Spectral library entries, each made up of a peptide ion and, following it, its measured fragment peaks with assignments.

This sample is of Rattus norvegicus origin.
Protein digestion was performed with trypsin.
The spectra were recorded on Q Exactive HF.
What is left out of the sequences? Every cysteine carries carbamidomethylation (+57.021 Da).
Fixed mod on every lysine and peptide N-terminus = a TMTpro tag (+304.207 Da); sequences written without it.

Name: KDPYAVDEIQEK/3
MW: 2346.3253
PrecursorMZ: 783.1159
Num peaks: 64
110.071 3
230.170 14
233.180 5
305.214 7 whole tag
388.288 4
426.274 7
451.320 24 y1
580.362 22 y2
582.396 3
690.410 4 y3-H2O
691.401 28 y3-NH3
695.418 13
697.423 18
708.421 31 y3
737.516 5 b1
821.505 16 y4
852.542 100 b2
932.535 5 y5-H2O
950.547 14 y5
957.537 3
1026.572 5
1028.576 4
1065.574 20 y6
1084.663 10 a4
1112.658 25 b4
1122.631 4
1127.647 5
1155.699 8 a5
1164.643 11 y7
1183.696 38 b5
1235.678 9 y8
1237.655 5
1241.671 12
1254.770 5 a6
1282.765 20 b6
1335.660 5
1339.675 13
1365.699 3
1370.710 9
1397.791 44 b7
1478.780 4 y10-NH3
1481.792 3
1495.796 34 y10
1498.839 12 a8
1526.833 59 b8
1610.822 5 y11
1611.922 4 a9
1639.916 17 b9
1740.897 3
1767.977 9 b10
1897.016 5 b11
2027.056 7
2032.074 4
2035.084 4
2037.094 9
2043.120 4
2115.159 3
2117.167 5
2169.177 7
2173.192 9
2186.193 36
2191.210 79
2329.314 9
2346.328 50
Probability correct: 99%

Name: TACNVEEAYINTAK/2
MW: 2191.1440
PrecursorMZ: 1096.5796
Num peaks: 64
110.071 3
230.170 10
232.177 2
233.180 5
305.214 8 whole tag
323.225 7
388.288 3
406.262 13 b1
451.320 28 y1
477.299 8 b2
522.357 14 y2
556.254 2
584.250 2
609.335 3 a3
623.404 13 y3
637.330 7 b3
664.431 3
720.421 2 y4-NH3
721.309 2
723.377 3 a4
737.447 28 y4
751.372 18 b4
752.359 2
822.445 8 a5
850.351 3
850.440 20 b5
850.531 15 y5
868.520 6
979.483 18 b6
1013.594 15 y6
1080.531 4 a7
1081.630 2
1084.632 12 y7
1087.573 8 parent-H2O++
1108.526 25 b7
1179.562 34 b8
1213.674 9 y8
1314.630 5
1341.621 22
1342.722 5 y9
1343.614 2
1350.733 7
1441.789 3 y10
1455.710 16 b10
1555.835 2 y11
1569.753 7 b11
1579.784 6
1650.822 7
1670.800 3 b12
1715.858 2 y12
1735.908 2
1741.837 3 b13
1763.906 6
1786.895 3 y13
1887.940 3
2012.993 4
2018.006 7
2031.013 18
2035.026 4
2036.028 15
2147.136 2
2174.123 14
2191.146 100
2958.518 2
Probability correct: 99%